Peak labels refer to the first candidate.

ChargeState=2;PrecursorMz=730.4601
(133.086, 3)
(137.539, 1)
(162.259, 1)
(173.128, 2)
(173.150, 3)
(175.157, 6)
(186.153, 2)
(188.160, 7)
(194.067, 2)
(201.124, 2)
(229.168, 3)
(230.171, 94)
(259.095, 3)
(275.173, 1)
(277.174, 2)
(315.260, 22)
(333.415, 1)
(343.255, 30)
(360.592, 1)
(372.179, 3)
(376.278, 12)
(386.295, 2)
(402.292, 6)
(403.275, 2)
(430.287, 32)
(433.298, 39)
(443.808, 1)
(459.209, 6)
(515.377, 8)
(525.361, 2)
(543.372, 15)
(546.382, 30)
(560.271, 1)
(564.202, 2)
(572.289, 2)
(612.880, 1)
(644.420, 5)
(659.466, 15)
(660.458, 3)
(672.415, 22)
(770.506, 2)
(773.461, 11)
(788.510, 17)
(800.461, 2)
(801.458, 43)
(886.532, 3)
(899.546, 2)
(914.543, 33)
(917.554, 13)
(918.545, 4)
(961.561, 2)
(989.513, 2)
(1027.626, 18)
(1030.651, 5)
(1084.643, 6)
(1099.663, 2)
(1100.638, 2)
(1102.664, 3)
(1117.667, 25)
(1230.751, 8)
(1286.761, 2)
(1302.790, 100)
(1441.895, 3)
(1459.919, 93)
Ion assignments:
376.28 → y1
433.30 → y2
546.38 → y3
659.47 → y4
788.51 → y5
917.55 → y6
1117.67 → y8
343.26 → b1
430.29 → b2
543.37 → b3
672.42 → b4
801.46 → b5
914.54 → b6
1027.63 → b7
1084.64 → b8
770.51 → y5-H2O
899.55 → y6-H2O
1099.66 → y8-H2O
1100.64 → y8-NH3
525.36 → b3-H2O
315.26 → a1
402.29 → a2
515.38 → a3
644.42 → a4
773.46 → a5
1459.92 → p
173.13 → int. SL-CO
201.12 → int. SL
259.10 → int. EE
372.18 → int. LEE
459.21 → int. SLEE
230.17 → cleaved tag
Peptide call: (tmt)-LSLEELLGK(tmt) 0.99
PTMs: a TMT 6/10/11-plex tag on the N-terminus and a TMT 6/10/11-plex tag on K9
Molecular formula: C61[13C]8H120N12[15N]2O19
Error: -0.5 ppm
Intensity explained: 77%
Protein's organism: Mus musculus
Measured neutral mass: 1458.906 Da
Residues whose order the peaks leave open: none

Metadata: Origin (species): Mus musculus. Myelin purified from brain by sucrose gradient; acetone precipitation, DTT reduction, acrylamide alkylation, trypsin digestion, TMTsixplex labelling, OFFGEL fractionation (12 fractions), StageTip desalting; Easy-nLC C18 60 min gradient, Orbitrap Velos HCD top10. Recorded for this sample: material: brain myelin; mixed conditions: wild type and FA2H knockout at 6, 13 and 17 months. Proteins were digested with trypsin. Acquisition was done on LTQ Orbitrap Velos. Multiply charged fragments may be listed at their singly charged m/z, since the data were charge-deconvoluted.